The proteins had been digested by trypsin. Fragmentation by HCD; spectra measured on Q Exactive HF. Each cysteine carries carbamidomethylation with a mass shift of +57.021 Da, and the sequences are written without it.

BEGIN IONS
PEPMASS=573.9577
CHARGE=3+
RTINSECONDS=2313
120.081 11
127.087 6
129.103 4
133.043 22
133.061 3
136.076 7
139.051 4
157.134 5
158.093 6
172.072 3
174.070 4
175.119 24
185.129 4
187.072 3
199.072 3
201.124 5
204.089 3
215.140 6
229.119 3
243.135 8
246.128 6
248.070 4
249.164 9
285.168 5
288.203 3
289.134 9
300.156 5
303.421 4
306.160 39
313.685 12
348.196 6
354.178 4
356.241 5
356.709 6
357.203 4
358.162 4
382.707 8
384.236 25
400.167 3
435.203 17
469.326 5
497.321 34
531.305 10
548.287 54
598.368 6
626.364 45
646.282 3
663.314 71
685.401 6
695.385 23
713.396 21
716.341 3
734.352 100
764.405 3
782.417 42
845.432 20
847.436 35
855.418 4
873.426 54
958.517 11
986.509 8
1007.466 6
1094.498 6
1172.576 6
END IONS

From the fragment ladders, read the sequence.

The precursor appears at m/z 573.9577 with charge 3+; its neutral mass is 1718.851 Da.

For the y series, read from the C-terminus and start from water plus a proton (19.018):
y1 175.119: +156.101 = R
y2 306.160: +131.041 = M
y3 435.203: +129.043 = E
y4 548.287: +113.084 = L/I
y5 663.314: +115.027 = D
y6 734.352: +71.038 = A
y7 847.436: +113.084 = L/I
y8 1007.466: +160.030 = C(+57.02)
y9 1094.498: +87.032 = S
Going from the last y ion to the whole peptide (MH+): 625.36 = a gap, not read here

b ions: N-terminus first, starting mass one proton (1.007):
b2 285.168: +284.161 = a gap consistent with Q + R
b3 384.236: +99.068 = V
b4 497.321: +113.085 = L/I
b5 626.364: +129.043 = E
b6 713.396: +87.032 = S
b7 873.426: +160.030 = C(+57.02)
b8 986.509: +113.083 = L/I
b 1172.576: +186.067 = a gap consistent with W, or A + D, or E + G

Sequence with mass gaps: [284.161]VLESCLADLEMR. Any L could be I.

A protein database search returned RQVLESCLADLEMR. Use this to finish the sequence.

The gap of 284.161 is RQ, calculated 284.160.
Peptide mass: 1718.844 Da (calculated).

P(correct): 99%
Matched peaks:
| m/z | ion |
|---|---|
| 734.352 | y6 |
| 663.314 | y5 |
| 548.287 | y4 |
| 873.426 | b7 |
| 626.364 | b5 |
| 306.160 | y2 |
| 847.436 | y7 |
| 497.321 | b4 |
| 384.236 | b3 |
| 175.119 | y1 |
| 695.385 | b6-H2O |
| 133.043 | imm C(cam) |
| 713.396 | b6 |
| 845.432 | a7 |
| 435.203 | y3 |
| 313.685 | b5++ |
| 958.517 | a8 |
| 289.134 | y2-NH3 |
| 249.164 | b4++ |
| 986.509 | b8 |
| 243.135 | int(LE) |
| 1172.576 | b10 |
| 598.368 | a5 |
| 348.196 | b6-H2O++ |
| 158.093 | y1-NH3 |
| 215.140 | int(LE-CO) |
| 685.401 | a6 |
| 1094.498 | y9 |
| 1007.466 | y8 |
| 469.326 | a4 |
| 356.241 | a3 |
| 157.134 | int(LA-CO) |
| 201.124 | int(DL-CO) |
| 300.156 | int(LAD) |
| 285.168 | b2 |
| 248.070 | int(SC) |
| 855.418 | b7-H2O |
| 185.129 | int(LA) |
| 358.162 | int(DLE) |
| 357.203 | b6++ |
| 646.282 | y5-NH3 |
| 716.341 | y6-H2O |
| 229.119 | int(DL) |
| 187.072 | int(AD) |